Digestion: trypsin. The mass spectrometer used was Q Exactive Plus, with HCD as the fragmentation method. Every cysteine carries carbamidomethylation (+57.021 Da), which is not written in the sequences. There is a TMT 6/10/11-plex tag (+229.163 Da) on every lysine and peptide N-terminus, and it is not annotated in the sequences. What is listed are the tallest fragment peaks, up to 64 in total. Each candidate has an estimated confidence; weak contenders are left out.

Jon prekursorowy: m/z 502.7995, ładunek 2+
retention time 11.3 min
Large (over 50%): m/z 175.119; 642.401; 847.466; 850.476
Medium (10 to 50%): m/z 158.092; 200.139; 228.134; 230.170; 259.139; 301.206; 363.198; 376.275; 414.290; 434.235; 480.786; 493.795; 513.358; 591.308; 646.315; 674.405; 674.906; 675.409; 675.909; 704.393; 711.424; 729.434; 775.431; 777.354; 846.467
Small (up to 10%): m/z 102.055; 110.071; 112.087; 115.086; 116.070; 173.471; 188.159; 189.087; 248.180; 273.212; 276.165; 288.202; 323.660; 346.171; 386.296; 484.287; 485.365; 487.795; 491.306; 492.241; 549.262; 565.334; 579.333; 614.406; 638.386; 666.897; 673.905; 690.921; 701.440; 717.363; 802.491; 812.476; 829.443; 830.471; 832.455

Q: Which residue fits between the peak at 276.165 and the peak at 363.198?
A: For a gap of 87.033, the match is serine (S), with residue mass 87.032.

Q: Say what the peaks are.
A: 102.055 (imm. E); 112.087 (imm. R-NH3); 158.092 (y1-NH3); 175.119 (y1); 189.087 (internal ST); 230.170 (tag ion); 259.139 (y2-NH3); 273.212 (a1); 276.165 (y2); 301.206 (b1); 346.171 (y3-NH3); 363.198 (y3); 386.296 (a2); 414.290 (b2); 485.365 (a3); 492.241 (y4); 493.795 (parent-H2O++); 513.358 (b3); 591.308 (y5); 614.406 (a4); 642.401 (b4); 701.440 (a5); 704.393 (y6); 711.424 (b5-H2O); 729.434 (b5); 812.476 (b6-H2O)

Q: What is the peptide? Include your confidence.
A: ALVESTR - 0.99

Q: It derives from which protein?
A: Zn(2)-C6 fungal-type domain-containing protein (CTHT_0050850, G0SD53, Chaetomium thermophilum), residues 939 to 945.

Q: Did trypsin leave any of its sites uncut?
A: None were missed.